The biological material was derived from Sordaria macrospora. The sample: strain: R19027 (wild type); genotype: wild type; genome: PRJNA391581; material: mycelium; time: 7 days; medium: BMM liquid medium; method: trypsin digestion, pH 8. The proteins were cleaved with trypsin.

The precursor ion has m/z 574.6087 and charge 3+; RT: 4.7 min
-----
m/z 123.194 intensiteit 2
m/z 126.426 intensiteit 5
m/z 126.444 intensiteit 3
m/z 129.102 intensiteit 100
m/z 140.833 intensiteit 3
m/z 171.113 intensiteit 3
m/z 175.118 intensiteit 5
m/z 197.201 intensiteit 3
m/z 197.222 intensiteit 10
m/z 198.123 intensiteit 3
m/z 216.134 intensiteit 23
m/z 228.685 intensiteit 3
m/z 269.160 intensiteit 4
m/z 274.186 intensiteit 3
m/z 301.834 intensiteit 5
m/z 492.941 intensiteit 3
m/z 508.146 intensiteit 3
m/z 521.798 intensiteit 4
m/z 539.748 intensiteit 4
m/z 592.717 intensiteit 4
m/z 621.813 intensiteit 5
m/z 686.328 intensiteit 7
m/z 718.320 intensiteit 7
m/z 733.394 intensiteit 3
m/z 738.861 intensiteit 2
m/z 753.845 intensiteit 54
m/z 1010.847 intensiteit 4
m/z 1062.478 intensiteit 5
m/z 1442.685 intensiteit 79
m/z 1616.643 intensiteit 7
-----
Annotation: y1 +R at 175.12, y2 +V at 274.19, y8^2 at 539.75, y11^2 +EID at 718.32, y12^2 +A at 753.85, b2 +SK at 216.13, y11-CH4SO^2 at 686.33, y12-CH4SO at 1442.69, b2-H2O at 198.12, b3-H2O at 269.16
First choice: SKAEIDRENEEM[Oxidation]VR
Assignment confidence: 90%
Error: -0.4 ppm
Matched intensity: 52%
Organism: Sordaria macrospora
Measured neutral mass: 1720.804 Da
Residues the ladder does not order: S1-K2, E4-D6, R7-M12